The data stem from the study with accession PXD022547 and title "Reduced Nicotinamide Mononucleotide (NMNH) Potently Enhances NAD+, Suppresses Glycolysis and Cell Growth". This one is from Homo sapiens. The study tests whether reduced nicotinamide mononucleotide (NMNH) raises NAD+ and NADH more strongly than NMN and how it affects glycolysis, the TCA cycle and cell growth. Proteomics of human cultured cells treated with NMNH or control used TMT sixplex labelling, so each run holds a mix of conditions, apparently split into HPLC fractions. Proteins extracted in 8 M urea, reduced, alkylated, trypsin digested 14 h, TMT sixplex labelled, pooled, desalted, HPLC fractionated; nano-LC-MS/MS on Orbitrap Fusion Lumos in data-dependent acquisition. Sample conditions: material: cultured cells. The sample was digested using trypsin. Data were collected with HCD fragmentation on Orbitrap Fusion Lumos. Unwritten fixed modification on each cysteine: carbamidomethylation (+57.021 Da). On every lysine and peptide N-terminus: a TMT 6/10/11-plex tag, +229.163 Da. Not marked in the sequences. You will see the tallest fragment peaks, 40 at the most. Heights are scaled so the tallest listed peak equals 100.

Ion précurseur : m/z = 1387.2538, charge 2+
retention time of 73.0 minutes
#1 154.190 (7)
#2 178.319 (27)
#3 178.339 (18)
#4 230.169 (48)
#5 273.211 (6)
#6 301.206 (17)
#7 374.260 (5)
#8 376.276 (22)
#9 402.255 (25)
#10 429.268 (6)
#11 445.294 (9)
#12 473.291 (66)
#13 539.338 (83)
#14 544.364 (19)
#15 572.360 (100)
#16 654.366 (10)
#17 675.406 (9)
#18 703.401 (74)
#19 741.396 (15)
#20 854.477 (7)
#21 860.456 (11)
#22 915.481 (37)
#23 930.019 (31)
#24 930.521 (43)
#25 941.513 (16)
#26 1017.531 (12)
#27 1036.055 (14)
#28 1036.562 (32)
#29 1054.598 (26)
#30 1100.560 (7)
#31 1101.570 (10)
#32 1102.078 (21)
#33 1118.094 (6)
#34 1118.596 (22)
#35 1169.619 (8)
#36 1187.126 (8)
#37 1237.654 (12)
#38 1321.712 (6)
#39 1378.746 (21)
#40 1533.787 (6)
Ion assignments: 230.169: whole tag, 273.211: a1, 301.206: b1, 374.260: a2, 376.276: y1, 402.255: b2, 445.294: a3, 473.291: b3, 539.338: y2, 544.364: a4, 572.360: b4, 654.366: y3, 675.406: a5, 703.401: b5, 741.396: y4, 854.477: y5, 860.456: b12++, 915.481: b7, 930.019: y12++, 930.521: y12++ isotope, 941.513: y6, 1036.055: y14++, 1036.562: y14++ isotope, 1054.598: y7, 1100.560: b9, 1101.570: y15++, 1102.078: y15++ isotope, 1118.094: b17++, 1169.619: y8, 1378.746: parent-NH3++
Best match: ATAVMPDGQFKDISLSDYK (confidence 99%)
Bonds covered: 15 of 18 | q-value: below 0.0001 | From protein: Peroxiredoxin-1 (PRDX1, Q06830) | Position in protein: 17-35 | Taxon: Homo sapiens | Measured neutral mass: 2772.493 Da | Order taken from the database: P6-D7, G8-Q9, F10-K11